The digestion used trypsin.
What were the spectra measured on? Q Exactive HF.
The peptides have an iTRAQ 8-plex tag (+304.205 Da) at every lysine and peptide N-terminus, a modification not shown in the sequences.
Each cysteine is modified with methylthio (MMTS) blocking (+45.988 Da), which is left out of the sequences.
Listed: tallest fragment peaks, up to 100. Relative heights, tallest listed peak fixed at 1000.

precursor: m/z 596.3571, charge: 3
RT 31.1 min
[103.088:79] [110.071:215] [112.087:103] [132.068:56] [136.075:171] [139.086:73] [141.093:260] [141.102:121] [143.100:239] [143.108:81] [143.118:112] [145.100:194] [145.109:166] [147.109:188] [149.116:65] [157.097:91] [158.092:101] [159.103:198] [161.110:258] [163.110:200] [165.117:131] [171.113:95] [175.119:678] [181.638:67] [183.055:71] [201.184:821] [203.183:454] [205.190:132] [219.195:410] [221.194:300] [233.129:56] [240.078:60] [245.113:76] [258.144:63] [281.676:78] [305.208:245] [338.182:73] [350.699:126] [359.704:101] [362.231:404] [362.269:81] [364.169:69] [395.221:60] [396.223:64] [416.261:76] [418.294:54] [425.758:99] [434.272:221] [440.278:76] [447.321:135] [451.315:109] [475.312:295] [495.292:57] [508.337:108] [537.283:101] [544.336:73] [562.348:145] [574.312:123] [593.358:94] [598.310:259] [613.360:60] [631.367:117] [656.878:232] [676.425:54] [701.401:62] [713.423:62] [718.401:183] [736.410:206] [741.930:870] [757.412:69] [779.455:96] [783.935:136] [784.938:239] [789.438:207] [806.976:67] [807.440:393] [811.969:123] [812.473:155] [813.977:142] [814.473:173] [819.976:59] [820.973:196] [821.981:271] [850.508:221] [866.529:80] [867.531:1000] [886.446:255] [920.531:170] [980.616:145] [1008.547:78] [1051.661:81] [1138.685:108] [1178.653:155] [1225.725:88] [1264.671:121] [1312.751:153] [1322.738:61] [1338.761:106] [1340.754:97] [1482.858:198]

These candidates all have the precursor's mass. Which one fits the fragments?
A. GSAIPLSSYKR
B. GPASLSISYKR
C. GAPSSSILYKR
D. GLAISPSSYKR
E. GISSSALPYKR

The answer is E.

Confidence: 0.99
Fragment assignments:
112.087	R-17 immonium
136.075	Y immonium
158.092	y1-17
175.119	y1
362.231	b1
425.758	y4-17^2
434.272	y4^2
447.321	a2
475.312	b2
544.336	b3-18
562.348	b3
613.360	y8^2
631.367	b4-18
656.878	y9^2
713.423	y10^2
718.401	b5-18
736.410	b5
779.455	a6
789.438	b6-18
806.976	b10^2
807.440	b6
850.508	y4-17
867.531	y4
920.531	b7
980.616	y5
1051.661	y6
1138.685	y7
1225.725	y8
1312.751	y9